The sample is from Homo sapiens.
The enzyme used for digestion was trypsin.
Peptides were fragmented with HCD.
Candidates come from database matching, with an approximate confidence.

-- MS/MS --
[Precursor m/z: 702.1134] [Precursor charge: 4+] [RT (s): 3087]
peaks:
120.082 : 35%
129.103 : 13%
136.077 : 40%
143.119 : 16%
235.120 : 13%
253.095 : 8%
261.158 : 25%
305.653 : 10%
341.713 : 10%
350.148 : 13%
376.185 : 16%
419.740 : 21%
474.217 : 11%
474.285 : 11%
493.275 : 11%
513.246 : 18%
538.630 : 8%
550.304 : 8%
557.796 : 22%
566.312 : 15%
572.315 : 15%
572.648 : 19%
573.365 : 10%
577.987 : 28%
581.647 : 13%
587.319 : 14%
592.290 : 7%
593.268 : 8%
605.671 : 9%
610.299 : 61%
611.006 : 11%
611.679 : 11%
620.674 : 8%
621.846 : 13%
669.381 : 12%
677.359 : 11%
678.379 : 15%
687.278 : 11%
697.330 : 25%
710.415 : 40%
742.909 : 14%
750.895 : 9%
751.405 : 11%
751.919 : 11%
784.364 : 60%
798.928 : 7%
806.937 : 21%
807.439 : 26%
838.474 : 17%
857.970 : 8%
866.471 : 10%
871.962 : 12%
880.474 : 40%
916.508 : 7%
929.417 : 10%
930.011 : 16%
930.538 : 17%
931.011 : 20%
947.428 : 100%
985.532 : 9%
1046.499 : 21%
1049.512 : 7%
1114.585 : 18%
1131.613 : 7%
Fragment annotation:
261.158: y2
376.185: y3
513.246: y4
610.299: y5
305.653: y5++
697.330: y6
784.364: y7
947.428: y8
474.217: y8++
1046.499: y9
474.285: b4
710.415: b6
838.474: b7
419.740: b7++
493.275: b8++
1114.585: b9
557.796: b9++
621.846: b10++
742.909: b12++
806.937: b13++
880.474: b14++
587.319: b14+++
930.011: b15++
129.103: y1-H2O
592.290: y5-H2O
593.268: y5-NH3
929.417: y8-H2O
669.381: b11-H2O++
871.962: b14-NH3++
143.119: a2
235.120: internal PH
253.095: internal HD
350.148: internal PHD
120.082: imm(F)
136.077: imm(Y)
807.439: b13++ isotope
Proposed peptide: GIFRVHQFEKIEQFVYSSPHDNK - 0.99
Formula: C129H189N35O36; Mass error: +7.5 ppm; Intensity explained: 72%; Bond coverage: 16 of 22; Source protein: Serine--tRNA ligase, cytoplasmic (SARS1, P49591); Order not fixed by the main ion series: G1-R4, V5-H6, I11-E12, N22-K23